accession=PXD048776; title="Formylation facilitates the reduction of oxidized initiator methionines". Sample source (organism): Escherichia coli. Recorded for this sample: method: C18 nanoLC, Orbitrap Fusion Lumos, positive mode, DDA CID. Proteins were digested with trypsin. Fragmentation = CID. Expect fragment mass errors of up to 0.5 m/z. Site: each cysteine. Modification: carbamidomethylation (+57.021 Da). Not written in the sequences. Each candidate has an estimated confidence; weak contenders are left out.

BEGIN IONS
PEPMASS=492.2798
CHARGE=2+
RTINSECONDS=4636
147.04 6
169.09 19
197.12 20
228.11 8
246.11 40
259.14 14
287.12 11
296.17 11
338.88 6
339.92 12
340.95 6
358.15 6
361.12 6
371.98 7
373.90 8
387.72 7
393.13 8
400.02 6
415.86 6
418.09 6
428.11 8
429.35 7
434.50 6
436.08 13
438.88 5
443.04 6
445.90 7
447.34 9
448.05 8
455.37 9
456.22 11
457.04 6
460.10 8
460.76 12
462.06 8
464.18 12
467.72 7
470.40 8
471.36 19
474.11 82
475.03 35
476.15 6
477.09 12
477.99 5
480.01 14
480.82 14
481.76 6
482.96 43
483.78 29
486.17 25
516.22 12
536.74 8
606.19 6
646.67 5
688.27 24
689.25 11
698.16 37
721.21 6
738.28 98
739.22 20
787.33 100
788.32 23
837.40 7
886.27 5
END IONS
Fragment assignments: y1 at 147.04, a2 at 169.09, b2 at 197.12, y2-H2O at 228.11, y2 at 246.11, b3 at 296.17, y3 at 361.12, b4-NH3 at 393.13, y4 at 460.10, precursor-H2O^2+ at 482.96, b6-NH3 at 606.19, y6 at 688.27, y6 isotope at 689.25, b7-NH3 at 721.21, b7 at 738.28, b7 isotope at 739.22, y7 at 787.33, y7 isotope at 788.32, b8 at 837.40
What it could be:
1) PVVNNVDVK, high
Modifications: none; Mass error: +0.3 ppm; Share of listed intensity explained: 46%; Bonds covered: 6 of 8; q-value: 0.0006; Protein match: Malonyl CoA-acyl carrier protein transacylase (fabD, Q8X8I7); Neutral mass: 982.545 Da; Cleavage: one end was not made by the enzyme